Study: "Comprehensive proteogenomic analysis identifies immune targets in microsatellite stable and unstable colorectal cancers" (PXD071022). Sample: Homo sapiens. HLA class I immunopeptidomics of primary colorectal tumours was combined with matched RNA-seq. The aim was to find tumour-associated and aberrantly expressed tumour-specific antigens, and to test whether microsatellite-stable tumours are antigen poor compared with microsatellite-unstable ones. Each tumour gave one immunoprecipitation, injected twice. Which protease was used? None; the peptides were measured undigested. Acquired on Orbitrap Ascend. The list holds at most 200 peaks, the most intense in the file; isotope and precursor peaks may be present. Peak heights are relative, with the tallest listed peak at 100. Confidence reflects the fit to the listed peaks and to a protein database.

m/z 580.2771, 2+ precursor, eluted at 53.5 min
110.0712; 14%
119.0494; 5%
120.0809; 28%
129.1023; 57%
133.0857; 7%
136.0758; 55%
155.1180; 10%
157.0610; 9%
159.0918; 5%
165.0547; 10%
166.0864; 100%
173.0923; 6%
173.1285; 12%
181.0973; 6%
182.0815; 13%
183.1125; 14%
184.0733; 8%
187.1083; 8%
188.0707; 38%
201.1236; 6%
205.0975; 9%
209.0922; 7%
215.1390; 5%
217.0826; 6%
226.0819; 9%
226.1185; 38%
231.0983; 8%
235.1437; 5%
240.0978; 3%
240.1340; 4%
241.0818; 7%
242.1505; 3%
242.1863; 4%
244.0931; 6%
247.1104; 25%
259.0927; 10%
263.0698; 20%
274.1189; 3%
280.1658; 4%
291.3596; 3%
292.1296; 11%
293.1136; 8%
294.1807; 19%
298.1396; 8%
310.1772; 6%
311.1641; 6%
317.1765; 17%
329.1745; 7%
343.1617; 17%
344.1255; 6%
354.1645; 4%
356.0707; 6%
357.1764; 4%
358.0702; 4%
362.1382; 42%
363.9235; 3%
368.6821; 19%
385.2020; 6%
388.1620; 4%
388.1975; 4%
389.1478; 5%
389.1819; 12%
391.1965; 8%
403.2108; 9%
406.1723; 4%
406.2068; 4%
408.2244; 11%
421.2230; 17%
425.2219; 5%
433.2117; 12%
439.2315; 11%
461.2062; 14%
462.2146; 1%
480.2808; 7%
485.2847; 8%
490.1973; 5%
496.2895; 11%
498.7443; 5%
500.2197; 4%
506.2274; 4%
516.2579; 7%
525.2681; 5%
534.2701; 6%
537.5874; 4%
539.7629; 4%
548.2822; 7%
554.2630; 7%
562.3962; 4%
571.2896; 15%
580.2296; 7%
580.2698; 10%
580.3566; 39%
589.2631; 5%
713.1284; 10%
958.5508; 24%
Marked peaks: 166.0864: y1; 294.1807: y2; 408.2244: y3; 571.2896: y4; 247.1104: b2; 362.1382: b3; 461.2062: b4; 589.2631: b5; 391.1965: y3-17; 554.2630: y4-17; 183.1125: b2-64; 298.1396: b3-64; 344.1255: b3-18; 525.2681: b5-64; 433.2117: a4; 343.1617: internal DVQ; 406.1723: internal QYN; 406.2068: internal YNK; 490.1973: internal M[Oxidation]DVQ; 506.2274: internal DVQY; 534.2701: internal QYNK; 120.0809: imm(F); 136.0758: imm(Y)
Shortlist:
  VM[Oxidation]DVQYNKF: 0.99
Modified residues: oxidation on M2; Molecular formula: C52H78N12O16S; Precursor error: +1.5 ppm; Bonds covered: 7 of 8; Neutral mass: 1158.540 Da; Residues the ladder does not order: V1-M2